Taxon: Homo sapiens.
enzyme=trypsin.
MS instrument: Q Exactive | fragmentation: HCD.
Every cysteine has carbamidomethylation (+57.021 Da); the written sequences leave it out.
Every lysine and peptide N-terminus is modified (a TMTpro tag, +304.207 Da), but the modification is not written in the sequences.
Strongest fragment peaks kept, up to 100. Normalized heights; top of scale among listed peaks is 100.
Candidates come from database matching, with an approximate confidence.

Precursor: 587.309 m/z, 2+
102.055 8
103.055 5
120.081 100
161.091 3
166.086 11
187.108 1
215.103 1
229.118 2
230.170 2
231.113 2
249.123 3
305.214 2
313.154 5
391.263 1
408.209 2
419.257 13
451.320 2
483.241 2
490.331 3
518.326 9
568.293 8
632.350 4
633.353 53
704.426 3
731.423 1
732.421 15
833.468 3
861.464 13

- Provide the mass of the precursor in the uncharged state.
  Subtract 1.00728 from the m/z and multiply the result by 2: 1172.603 Da.

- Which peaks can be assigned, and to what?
  y1 +F at 166.086 | y2 +F at 313.154 | b1 +N at 419.257 | b2 +V at 518.326 | b3 +D at 633.353 | b4 +V at 732.421 | b5 +E at 861.464 | a1 at 391.263 | a2 at 490.331 | a4 at 704.426 | a5 at 833.468 | int VD-CO at 187.108 | int VD at 215.103 | int VE at 229.118 | imm(E) at 102.055 | imm(F) at 120.081 | tag ion at 305.214

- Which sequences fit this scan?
    NVDVEFF [firm]

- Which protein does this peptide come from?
  Microtubule-associated protein 1B (MAP1B, P46821), residues 2371 to 2377.

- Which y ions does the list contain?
  y1 and y2.

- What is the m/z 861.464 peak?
  m/z 861.464 is b5: the first 5 residues (NVDVE), charge 1+.